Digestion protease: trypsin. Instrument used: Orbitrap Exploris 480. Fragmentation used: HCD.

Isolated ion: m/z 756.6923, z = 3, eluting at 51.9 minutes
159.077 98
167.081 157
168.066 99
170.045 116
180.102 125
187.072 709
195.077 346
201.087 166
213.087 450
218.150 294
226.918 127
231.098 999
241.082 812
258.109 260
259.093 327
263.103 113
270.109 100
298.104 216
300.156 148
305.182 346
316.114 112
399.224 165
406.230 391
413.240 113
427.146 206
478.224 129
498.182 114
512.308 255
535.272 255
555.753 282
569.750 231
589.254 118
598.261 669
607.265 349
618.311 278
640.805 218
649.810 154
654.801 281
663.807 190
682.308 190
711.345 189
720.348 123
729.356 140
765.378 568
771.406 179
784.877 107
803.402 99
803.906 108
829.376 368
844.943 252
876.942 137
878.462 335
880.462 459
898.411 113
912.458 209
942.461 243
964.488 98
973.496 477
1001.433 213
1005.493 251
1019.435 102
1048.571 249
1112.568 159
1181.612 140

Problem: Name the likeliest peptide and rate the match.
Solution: EEGEAFAREHGLIFM(+15.99)ETSAK
ID confidence: 0.99
Lower-ranked matches: nothing close

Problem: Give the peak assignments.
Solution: {"a2": 231.098, "b2-H2O": 241.082, "int EG": 187.072, "b11-H2O^2+": 598.261, "y7-CH4SO": 765.378, "y18-CH4SO^2+": 973.496, "y16-CH4SO^2+": 880.462, "y4": 406.230, "y7": 829.376, "b11^2+": 607.265, "y3": 305.182, "y8-CH4SO": 878.462, "b2": 259.093, "y2": 218.150, "b12-H2O^2+": 654.801, "y6-CH4SO": 618.311, "int GEA": 258.109, "y5": 535.272, "y15-CH4SO^2+": 844.943, "y18^2+": 1005.493, "y10-CH4SO": 1048.571, "y8": 942.461, "b10-H2O^2+": 569.750, "b3-H2O": 298.104, "b9-H2O": 1001.433, "y16^2+": 912.458, "b4-H2O": 427.146, "b12^2+": 663.807, "y6": 682.308, "b13-H2O^2+": 711.345, "y14-CH4SO^2+": 771.406, "int EA": 201.087, "y10": 1112.568, "y15^2+": 876.942, "b13^2+": 720.348, "b5-H2O": 498.182, "b3": 316.114, "y14^2+ 13C": 803.906, "b14-H2O^2+": 784.877, "b9": 1019.435, "y14^2+": 803.402, "int SA": 159.077}